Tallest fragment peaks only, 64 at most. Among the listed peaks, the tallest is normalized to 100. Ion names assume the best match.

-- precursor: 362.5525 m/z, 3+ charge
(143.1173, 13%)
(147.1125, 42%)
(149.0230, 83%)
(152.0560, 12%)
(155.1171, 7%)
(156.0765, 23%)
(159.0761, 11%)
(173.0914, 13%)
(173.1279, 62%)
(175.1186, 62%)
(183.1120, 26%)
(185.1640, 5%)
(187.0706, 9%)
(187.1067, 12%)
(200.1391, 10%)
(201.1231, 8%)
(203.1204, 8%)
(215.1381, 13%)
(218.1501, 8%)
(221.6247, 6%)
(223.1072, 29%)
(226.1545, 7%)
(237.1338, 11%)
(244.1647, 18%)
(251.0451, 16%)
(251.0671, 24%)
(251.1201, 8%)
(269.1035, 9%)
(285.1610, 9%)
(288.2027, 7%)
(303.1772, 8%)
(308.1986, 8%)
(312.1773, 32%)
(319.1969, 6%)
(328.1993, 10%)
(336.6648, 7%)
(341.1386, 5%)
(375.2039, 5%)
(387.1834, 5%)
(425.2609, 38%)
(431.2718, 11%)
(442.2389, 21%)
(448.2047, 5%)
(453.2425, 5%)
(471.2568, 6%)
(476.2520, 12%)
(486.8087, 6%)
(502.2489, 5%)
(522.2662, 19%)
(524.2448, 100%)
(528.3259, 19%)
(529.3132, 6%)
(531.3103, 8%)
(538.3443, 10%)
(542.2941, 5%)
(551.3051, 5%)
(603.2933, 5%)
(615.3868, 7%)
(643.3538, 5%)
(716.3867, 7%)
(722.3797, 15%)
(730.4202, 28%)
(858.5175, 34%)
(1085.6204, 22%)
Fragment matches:
m/z 147.1125: y1
m/z 858.5175: y7
m/z 730.4202: y6
m/z 431.2718: y3
m/z 200.1391: a2
m/z 308.1986: y5(2+)
m/z 615.3868: y5
m/z 471.2568: b4
m/z 542.2941: b5
m/z 453.2425: b4-18
Top candidate: NLKDAIQRK
Match probability: 0.90
PTMs: none
Formula: C46H84N16O14
Mass error: +0.3 ppm
Intensity explained: 15%
Cleavages seen: 6 of 8
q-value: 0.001
Source protein: Dystonin (DST, Q03001)
Location: 823-831
Neutral mass: 1084.636 Da
Order not shown by the fragments: N1-L2, Q7-R8

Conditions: The sample analysed here came from Homo sapiens. Recorded for this sample: material: kidney glomeruli (laser-microdissected, FFPE biopsy); clinical group: membranous nephropathy. The protein sample was treated with trypsin for digestion. Recorded on Q Exactive.